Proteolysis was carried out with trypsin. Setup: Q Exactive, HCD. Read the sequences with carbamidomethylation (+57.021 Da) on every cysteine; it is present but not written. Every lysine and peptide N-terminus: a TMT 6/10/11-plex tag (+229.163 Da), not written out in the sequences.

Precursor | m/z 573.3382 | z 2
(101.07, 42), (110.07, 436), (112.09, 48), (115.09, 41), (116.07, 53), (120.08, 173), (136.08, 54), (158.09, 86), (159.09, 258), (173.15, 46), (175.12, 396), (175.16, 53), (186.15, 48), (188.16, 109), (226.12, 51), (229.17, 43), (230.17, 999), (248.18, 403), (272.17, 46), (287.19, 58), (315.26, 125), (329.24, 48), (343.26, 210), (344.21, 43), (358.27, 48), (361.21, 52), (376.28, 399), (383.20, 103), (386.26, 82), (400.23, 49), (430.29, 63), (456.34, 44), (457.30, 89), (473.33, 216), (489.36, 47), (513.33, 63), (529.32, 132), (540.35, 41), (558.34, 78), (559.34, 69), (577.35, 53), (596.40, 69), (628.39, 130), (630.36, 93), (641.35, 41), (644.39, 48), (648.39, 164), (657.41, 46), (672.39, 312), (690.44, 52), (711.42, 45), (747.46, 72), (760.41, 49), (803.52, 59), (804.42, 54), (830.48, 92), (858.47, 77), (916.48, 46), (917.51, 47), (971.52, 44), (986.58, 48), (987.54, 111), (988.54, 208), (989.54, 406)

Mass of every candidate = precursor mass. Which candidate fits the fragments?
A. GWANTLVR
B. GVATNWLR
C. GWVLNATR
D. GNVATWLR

B
The counts of b and y ions that match are 2 for A, 8 for B, 2 for C and 4 for D.

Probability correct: 0.99
Fragment annotation: y1 175.12, y6 760.41, b1 287.19, b2 386.26, b3 457.30, b4 558.34, b5 672.39, b6 858.47, y1-NH3 158.09, a2 358.27, a5 644.39, a6 830.48, imm. R-NH3 112.09, imm. W 159.09, intact tag 230.17